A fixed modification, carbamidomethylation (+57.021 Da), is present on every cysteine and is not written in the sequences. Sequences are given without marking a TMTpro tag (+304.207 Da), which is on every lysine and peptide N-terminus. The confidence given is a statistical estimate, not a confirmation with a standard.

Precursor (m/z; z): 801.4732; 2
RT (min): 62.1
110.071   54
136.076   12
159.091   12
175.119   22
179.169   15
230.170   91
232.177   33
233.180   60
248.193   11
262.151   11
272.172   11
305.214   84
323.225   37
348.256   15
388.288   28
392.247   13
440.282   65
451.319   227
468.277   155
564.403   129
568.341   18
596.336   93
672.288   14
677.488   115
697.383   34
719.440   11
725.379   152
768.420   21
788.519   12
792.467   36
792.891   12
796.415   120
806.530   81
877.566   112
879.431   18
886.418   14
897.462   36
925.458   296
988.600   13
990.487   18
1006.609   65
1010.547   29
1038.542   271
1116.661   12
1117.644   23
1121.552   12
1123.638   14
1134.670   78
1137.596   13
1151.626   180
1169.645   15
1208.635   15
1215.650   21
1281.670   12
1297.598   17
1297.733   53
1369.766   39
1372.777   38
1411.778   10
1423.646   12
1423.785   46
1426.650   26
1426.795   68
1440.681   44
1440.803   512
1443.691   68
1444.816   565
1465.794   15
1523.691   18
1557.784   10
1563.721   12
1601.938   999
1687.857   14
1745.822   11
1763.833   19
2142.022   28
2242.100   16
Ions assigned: 451.319 = y1 +K | 564.403 = y2 +L | 677.488 = y3 +L | 806.530 = y4 +E | 877.566 = y5 +A | 1006.609 = y6 +E | 1134.670 = y7 +Q | 468.277 = b1 +Y | 596.336 = b2 +Q | 725.379 = b3 +E | 796.415 = b4 +A | 925.458 = b5 +E | 1038.542 = b6 +L | 1151.626 = b7 +L | 788.519 = y4-H2O | 988.600 = y6-H2O | 1116.661 = y7-H2O | 1117.644 = y7-NH3 | 440.282 = a1 | 568.341 = a2 | 697.383 = a3 | 768.420 = a4 | 897.462 = a5 | 1010.547 = a6 | 1123.638 = a7 | 792.467 = prec-H2O++ | 1601.938 = prec | 136.076 = immonium Y | 305.214 = whole tag
Top candidate: YQEAELLK, firm
Calculated mass: 1600.9322 Da
Share of listed intensity explained: 61%
Bonds covered: 7 of 7
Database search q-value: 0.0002
Source protein: Stathmin-4 (Stmn4, P63043)
Protein positions: 107-114
Taxon: Rattus norvegicus
Measured neutral mass: 1600.932 Da

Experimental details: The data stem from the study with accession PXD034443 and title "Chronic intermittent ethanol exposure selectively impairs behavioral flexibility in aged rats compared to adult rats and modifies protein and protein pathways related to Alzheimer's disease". Origin (species): Rattus norvegicus. Digestion was done with trypsin. Data were collected on Q Exactive HF.